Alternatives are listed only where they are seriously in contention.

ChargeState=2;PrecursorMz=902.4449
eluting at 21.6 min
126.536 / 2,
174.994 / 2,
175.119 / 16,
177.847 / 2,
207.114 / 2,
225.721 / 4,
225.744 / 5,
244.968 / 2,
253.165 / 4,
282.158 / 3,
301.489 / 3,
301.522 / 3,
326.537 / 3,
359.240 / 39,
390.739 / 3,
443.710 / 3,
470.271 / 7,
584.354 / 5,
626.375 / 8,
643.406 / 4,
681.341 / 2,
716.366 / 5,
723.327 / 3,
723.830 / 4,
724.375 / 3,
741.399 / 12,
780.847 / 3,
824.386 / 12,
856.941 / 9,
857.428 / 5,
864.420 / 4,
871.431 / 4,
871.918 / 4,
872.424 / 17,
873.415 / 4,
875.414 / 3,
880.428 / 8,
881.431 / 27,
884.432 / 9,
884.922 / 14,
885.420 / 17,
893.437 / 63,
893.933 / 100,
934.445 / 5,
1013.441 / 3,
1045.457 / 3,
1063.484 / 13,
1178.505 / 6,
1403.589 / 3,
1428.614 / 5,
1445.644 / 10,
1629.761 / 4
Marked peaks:
* 175.119 = y1 +R
* 359.240 = y3 +AL
* 934.445 = y8
* 1063.484 = y9 +E
* 1178.505 = y10 +D
* 470.271 = b4
* 626.375 = b5 +R
* 741.399 = b6 +D
* 1445.644 = b12
* 723.327 = b12^2+
* 1629.761 = b14 +AL
* 253.165 = b2-NH3
* 724.375 = b6-NH3
* 1428.614 = b12-NH3
* 893.437 = prec-H2O^2+
* 893.933 = prec-NH3^2+
* 723.830 = b12^2+ 13C
First choice: LRAERDETAC(cam)QDALR (confidence 0.90)
Modified residues: carbamidomethylation on C10; Error: +3.3 ppm; Matched intensity: 60%; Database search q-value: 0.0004; Precursor neutral mass: 1802.875 Da; Order taken from the database: L1-E4, T8-D12, A13-L14

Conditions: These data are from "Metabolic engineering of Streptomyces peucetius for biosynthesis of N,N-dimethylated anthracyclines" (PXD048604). The sample was prepared from Streptomyces peucetius subsp. caesius. Proteins were subjected to digestion with trypsin. The instrument in this experiment was Q Exactive HF; ions were fragmented by HCD.